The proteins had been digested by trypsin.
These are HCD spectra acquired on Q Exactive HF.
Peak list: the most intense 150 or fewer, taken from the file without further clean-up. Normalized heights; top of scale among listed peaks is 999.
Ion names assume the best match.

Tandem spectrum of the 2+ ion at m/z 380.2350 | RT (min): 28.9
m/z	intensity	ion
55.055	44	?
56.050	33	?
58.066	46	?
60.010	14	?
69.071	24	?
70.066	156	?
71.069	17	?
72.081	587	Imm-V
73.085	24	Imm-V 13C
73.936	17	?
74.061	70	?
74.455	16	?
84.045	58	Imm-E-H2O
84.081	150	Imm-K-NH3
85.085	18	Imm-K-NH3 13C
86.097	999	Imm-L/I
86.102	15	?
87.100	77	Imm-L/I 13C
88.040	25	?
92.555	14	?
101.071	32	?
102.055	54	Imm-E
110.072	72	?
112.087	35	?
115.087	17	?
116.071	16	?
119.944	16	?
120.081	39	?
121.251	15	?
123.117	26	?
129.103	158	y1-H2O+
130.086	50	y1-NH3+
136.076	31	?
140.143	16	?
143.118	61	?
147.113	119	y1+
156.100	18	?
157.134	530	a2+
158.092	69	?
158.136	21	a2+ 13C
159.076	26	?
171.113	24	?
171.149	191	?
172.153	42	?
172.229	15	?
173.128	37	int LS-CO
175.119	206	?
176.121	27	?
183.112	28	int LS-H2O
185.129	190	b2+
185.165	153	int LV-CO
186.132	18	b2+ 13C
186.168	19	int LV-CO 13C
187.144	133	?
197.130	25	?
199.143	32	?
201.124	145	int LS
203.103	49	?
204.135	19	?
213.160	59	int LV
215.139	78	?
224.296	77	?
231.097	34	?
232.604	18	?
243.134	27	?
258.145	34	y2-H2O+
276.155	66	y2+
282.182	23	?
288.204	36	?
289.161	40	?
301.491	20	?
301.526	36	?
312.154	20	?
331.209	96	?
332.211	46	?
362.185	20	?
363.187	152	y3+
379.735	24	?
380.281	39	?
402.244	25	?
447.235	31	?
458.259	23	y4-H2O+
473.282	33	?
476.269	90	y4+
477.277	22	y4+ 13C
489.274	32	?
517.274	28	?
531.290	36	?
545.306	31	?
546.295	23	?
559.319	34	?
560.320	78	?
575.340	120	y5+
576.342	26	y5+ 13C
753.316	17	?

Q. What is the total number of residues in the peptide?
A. It contains 7 residues.

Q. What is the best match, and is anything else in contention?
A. {"ALVLSEK": "85%", "ALVISEK": "10%"}